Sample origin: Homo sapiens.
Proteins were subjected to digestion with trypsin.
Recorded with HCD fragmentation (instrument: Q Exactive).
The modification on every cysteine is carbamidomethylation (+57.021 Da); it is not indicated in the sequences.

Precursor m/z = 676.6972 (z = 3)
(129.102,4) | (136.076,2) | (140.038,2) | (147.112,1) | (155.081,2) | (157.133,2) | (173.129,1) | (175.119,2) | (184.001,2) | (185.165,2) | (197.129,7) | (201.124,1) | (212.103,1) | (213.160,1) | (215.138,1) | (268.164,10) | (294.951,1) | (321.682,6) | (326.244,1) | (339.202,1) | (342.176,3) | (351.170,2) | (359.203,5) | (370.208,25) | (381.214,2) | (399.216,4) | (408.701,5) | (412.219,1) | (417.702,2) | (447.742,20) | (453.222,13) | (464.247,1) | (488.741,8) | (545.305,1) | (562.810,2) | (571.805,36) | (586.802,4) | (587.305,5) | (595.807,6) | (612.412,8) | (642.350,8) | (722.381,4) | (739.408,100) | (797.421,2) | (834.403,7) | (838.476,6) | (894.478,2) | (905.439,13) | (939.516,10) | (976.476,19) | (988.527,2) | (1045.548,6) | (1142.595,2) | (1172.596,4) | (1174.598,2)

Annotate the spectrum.
y1 +R (175.12), y3 +PS (359.20), y5 +SV (545.31), y6 +P (642.35), y6++ (321.68), y7 +P (739.41), y7++ (370.21), y8 +V (838.48), y9 +T (939.52), b8 (834.40), b8++ (417.70), b9 +A (905.44), b9++ (453.22), b10 +A (976.48), b10++ (488.74), b12++ +IT (595.81), y3-NH3 (342.18), y7-NH3 (722.38), b4-CH4SO (412.22), b8-H2O++ (408.70), b12-H2O (1172.60), b12-H2O++ (586.80), int SL-CO (173.13), int VP (197.13), int SL (201.12), int IT (215.14), int VPPS (381.21), b12-H2O++ iso1 (587.31)

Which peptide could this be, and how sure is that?
KEM[+15.9949]ASLSAAAITVPPSVPSR, 99%

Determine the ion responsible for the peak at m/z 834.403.
The peak at m/z 834.403 is assigned to b8, which represents the first 8 residues (KEMASLSA), charge 1+.

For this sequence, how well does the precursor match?
We calculate m/z 676.6980, so the error is -1.2 ppm.